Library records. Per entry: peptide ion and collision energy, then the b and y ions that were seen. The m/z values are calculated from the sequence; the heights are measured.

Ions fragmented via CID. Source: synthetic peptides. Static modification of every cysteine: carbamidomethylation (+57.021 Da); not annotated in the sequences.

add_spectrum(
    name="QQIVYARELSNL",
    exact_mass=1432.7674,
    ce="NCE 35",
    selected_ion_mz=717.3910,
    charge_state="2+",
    peakList=[(965.505,1.000,"y8"),(651.844,0.719,"b11++"),(802.442,0.609,"y7"),(653.362,0.531,"y11++"),(1177.658,0.484,"y10"),(1064.573,0.406,"y9"),(1101.605,0.391,"b9"),(703.377,0.375,"b6"),(731.405,0.297,"y6"),(859.478,0.281,"b7"),(333.177,0.266,"y3"),(594.822,0.219,"b10++"),(632.340,0.188,"b5"),(1188.637,0.188,"b10"),(575.304,0.156,"y5"),(589.332,0.156,"y10++"),(370.208,0.141,"b3"),(551.306,0.125,"b9++"),(246.145,0.109,"y2"),(532.790,0.109,"y9++"),(988.521,0.109,"b8"),(257.124,0.078,"b2"),(446.261,0.078,"y4"),(469.277,0.078,"b4"),(483.256,0.078,"y8++"),(430.243,0.047,"b7++"),(366.206,0.016,"y6++"),(401.725,0.016,"y7++")]
)

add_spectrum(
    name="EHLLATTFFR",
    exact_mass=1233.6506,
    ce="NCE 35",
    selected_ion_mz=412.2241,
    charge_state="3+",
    peakList=[(469.256,1.000,"y3"),(383.708,0.667,"b7++"),(493.277,0.667,"b4"),(285.655,0.333,"y4++"),(322.187,0.333,"y2"),(570.303,0.333,"y4")]
)

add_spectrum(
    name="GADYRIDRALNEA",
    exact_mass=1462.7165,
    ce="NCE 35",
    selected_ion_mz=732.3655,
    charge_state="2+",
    peakList=[(610.823,1.000,"y10++"),(673.363,0.130,"y6"),(791.368,0.090,"b7"),(687.842,0.080,"b12++"),(566.299,0.040,"b10++"),(668.336,0.030,"y11++"),(901.474,0.030,"y8"),(623.320,0.020,"b11++"),(474.238,0.010,"b8++"),(563.257,0.010,"b5"),(788.390,0.010,"y7")]
)

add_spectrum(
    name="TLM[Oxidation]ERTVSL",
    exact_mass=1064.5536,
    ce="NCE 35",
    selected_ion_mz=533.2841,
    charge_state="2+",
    peakList=[(847.434,1.000,"b7"),(851.429,0.560,"y7"),(467.737,0.530,"b8++"),(219.134,0.510,"y2"),(426.218,0.280,"y7++"),(704.394,0.190,"y6"),(215.139,0.130,"b2"),(424.221,0.110,"b7++"),(748.366,0.080,"b6"),(934.466,0.080,"b8"),(647.318,0.070,"b5"),(482.760,0.060,"y8++"),(575.351,0.060,"y5"),(362.174,0.030,"b3"),(419.250,0.030,"y4"),(491.217,0.030,"b4"),(318.202,0.020,"y3"),(374.687,0.020,"b6++")]
)

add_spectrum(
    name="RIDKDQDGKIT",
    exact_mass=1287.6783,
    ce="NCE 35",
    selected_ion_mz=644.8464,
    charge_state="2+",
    peakList=[(585.317,1.000,"b10++"),(528.775,0.650,"b9++"),(628.341,0.180,"b5"),(871.427,0.180,"b7"),(385.219,0.110,"b3"),(418.266,0.090,"y4"),(436.217,0.040,"b7++"),(513.314,0.040,"b4"),(904.473,0.040,"y8"),(756.400,0.030,"b6"),(928.448,0.030,"b8"),(776.378,0.020,"y7"),(233.150,0.010,"y2"),(270.192,0.010,"b2"),(661.352,0.010,"y6"),(1056.543,0.010,"b9")]
)

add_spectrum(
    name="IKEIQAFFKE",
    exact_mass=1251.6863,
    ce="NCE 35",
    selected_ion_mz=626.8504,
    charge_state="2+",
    peakList=[(1011.515,1.000,"y8"),(570.292,0.800,"y4"),(977.545,0.640,"b8"),(830.477,0.370,"b7"),(882.472,0.330,"y7"),(276.155,0.280,"y2"),(553.324,0.280,"b9++"),(423.224,0.230,"y3"),(612.372,0.210,"b5"),(641.329,0.210,"y5"),(769.388,0.200,"y6"),(371.229,0.190,"b3"),(242.186,0.150,"b2"),(683.409,0.150,"b6"),(484.313,0.140,"b4"),(1105.641,0.100,"b9"),(342.208,0.020,"b6++"),(441.740,0.020,"y7++"),(1139.609,0.020,"y9"),(321.168,0.010,"y5++"),(415.742,0.010,"b7++"),(489.276,0.010,"b8++"),(506.261,0.010,"y8++")]
)

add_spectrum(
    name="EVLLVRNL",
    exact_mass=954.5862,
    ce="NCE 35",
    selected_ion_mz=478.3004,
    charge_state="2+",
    peakList=[(402.246,1.000,"y3"),(501.314,0.950,"y4"),(614.398,0.330,"y5"),(727.482,0.320,"y6"),(412.753,0.290,"b7++"),(455.286,0.240,"b4"),(229.118,0.150,"b2"),(364.245,0.130,"y6++"),(342.202,0.120,"b3"),(554.355,0.090,"b5"),(710.456,0.090,"b6"),(824.499,0.090,"b7"),(246.145,0.050,"y2"),(355.732,0.050,"b6++"),(307.703,0.030,"y5++"),(826.551,0.030,"y7"),(413.779,0.020,"y7++")]
)

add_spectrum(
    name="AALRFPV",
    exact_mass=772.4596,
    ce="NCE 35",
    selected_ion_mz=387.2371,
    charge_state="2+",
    peakList=[(631.393,1.000,"y5"),(328.698,0.510,"b6++"),(559.335,0.320,"b5"),(518.309,0.240,"y4"),(143.081,0.230,"b2"),(215.139,0.220,"y2"),(362.207,0.180,"y3"),(412.267,0.180,"b4"),(316.200,0.170,"y5++"),(351.719,0.150,"y6++"),(256.166,0.060,"b3"),(702.430,0.040,"y6"),(280.171,0.020,"b5++"),(656.388,0.010,"b6")]
)

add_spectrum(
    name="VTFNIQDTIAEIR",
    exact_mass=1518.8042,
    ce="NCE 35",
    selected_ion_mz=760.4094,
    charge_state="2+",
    peakList=[(945.500,1.000,"y8"),(702.414,0.890,"y6"),(660.351,0.490,"y11++"),(703.377,0.460,"b6"),(817.441,0.460,"y7"),(488.283,0.430,"y4"),(575.319,0.300,"b5"),(417.246,0.230,"y3"),(1058.584,0.210,"y9"),(288.203,0.190,"y2"),(1172.627,0.190,"y10"),(710.875,0.180,"y12++"),(818.404,0.160,"b7"),(601.367,0.150,"y5"),(1032.536,0.150,"b9"),(529.796,0.140,"y9++"),(1232.616,0.130,"b11"),(1345.700,0.130,"b12"),(462.235,0.120,"b4"),(1103.573,0.090,"b10"),(919.452,0.070,"b8"),(1319.695,0.070,"y11"),(586.817,0.040,"y10++"),(473.254,0.020,"y8++"),(348.192,0.010,"b3")]
)

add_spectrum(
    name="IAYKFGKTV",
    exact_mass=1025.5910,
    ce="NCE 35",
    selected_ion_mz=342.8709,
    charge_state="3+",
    peakList=[(457.261,1.000,"y8++"),(421.742,0.720,"y7++"),(185.128,0.130,"b2"),(276.163,0.040,"y5++"),(551.319,0.040,"y5"),(404.250,0.030,"y4"),(455.263,0.010,"b8++")]
)

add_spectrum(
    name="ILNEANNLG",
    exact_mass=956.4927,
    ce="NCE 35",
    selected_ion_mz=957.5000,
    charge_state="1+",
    peakList=[(882.468,1.000,"b8"),(769.384,0.171,"b7"),(655.341,0.085,"b6"),(731.332,0.073,"y7"),(541.298,0.037,"b5"),(488.246,0.024,"y5"),(617.289,0.024,"y6"),(341.218,0.012,"b3"),(470.261,0.012,"b4")]
)